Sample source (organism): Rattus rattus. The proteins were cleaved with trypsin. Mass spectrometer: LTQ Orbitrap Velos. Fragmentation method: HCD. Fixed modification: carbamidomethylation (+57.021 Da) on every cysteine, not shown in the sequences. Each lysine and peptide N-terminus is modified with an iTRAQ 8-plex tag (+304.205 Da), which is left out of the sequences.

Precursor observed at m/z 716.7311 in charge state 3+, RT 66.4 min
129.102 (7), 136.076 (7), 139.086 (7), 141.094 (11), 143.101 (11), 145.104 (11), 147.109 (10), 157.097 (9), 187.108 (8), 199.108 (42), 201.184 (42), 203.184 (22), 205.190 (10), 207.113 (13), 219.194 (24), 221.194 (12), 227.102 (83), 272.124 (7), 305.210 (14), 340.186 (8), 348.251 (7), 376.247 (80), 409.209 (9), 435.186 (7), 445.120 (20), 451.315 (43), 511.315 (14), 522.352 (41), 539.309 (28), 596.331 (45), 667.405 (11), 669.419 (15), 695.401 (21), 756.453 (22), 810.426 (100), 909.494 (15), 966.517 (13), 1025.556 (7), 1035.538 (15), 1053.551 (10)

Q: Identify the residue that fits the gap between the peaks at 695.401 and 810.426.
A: gap=115.025; residue=aspartate (D); residue mass=115.027

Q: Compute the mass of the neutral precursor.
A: 2147.171 Da, from (m/z − 1.00728) × 3.

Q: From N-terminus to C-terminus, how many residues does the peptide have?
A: The peptide is 15 residues long.

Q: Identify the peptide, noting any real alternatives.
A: AYGVDVGSPEISFAK
P(correct): 99%
Close rivals: n/a

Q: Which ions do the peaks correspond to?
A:
129.10 GV-CO internal
136.08 imm Y
157.10 GV internal
199.11 PE-CO internal
227.10 PE internal
272.12 GVD internal
305.21 intact tag
340.19 PEI internal
348.25 a1
376.25 b1
435.19 YGVD internal
451.32 y1
511.32 a2
522.35 y2
539.31 b2
596.33 b3
667.41 a4
669.42 y3
695.40 b4
756.45 y4
810.43 b5
909.49 b6
966.52 b7
1025.56 a8
1035.54 b8-H2O
1053.55 b8

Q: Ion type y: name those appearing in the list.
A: y1, y2, y3 and y4.

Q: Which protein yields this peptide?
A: FRY like transcription coactivator (Fryl, D3ZQY4, Rattus norvegicus), residues 2377 to 2391; it is shared, with other genes numbering 1.

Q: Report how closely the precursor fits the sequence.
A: The error is -0.4 ppm, given a calculated m/z of 716.7314.

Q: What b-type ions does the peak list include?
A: b1, b2, b3, b4, b5, b6, b7 and b8.